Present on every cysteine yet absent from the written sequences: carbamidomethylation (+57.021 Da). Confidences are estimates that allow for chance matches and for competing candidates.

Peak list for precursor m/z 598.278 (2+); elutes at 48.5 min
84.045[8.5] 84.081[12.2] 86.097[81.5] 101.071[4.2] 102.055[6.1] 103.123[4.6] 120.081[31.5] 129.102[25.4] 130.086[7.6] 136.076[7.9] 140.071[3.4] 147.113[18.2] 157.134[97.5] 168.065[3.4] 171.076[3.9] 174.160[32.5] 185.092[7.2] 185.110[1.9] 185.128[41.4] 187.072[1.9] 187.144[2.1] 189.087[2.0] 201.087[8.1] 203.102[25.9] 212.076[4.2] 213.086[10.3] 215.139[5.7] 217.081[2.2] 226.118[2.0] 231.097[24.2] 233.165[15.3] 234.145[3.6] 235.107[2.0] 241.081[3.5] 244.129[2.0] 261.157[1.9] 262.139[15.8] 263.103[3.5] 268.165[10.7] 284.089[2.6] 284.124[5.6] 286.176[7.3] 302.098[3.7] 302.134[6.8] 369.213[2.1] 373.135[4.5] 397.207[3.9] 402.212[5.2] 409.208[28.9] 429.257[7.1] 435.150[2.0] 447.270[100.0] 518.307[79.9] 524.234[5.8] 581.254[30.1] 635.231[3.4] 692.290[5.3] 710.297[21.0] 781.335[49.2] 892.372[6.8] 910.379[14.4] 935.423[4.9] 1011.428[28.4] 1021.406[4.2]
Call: ALTEAEGDFDK
How sure: confident
Modifications: none; Molecular formula: C51H78N12O21; Bond coverage: 9 of 10; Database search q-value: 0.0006; Observed mass: 1194.541 Da
Ion assignments: y1 +K 147.113; y2 +D 262.139; y3 +F 409.208; y4 +D 524.234; y5 +G 581.254; y6 +E 710.297; y7 +A 781.335; y8 +E 910.379; y9 +T 1011.428; b2 +AL 185.128; b3 +T 286.176; y1-H2O 129.102; y1-NH3 130.086; y2-H2O 244.129; y6-H2O 692.290; y8-H2O 892.372; b3-H2O 268.165; b4-H2O 397.207; a2 157.134; internal EG 187.072; internal LT-CO 187.144; internal EA 201.087; internal TE-CO 203.102; internal TE-H2O 213.086; internal LT 215.139; internal TE 231.097; internal DF-CO 235.107; internal DF 263.103; internal EGD-H2O 284.089; internal TEA-H2O 284.124; internal EGD 302.098; internal TEA 302.134; internal AEGD 373.135; internal GDFD 435.150; Imm-E-H2O 84.045; Imm-K-NH3 84.081; Imm-L/I 86.097; Imm-E 102.055; Imm-F 120.081

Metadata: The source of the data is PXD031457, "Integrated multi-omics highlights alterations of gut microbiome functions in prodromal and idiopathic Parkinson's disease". The digest was prepared with trypsin. The instrument used was Q Exactive HF.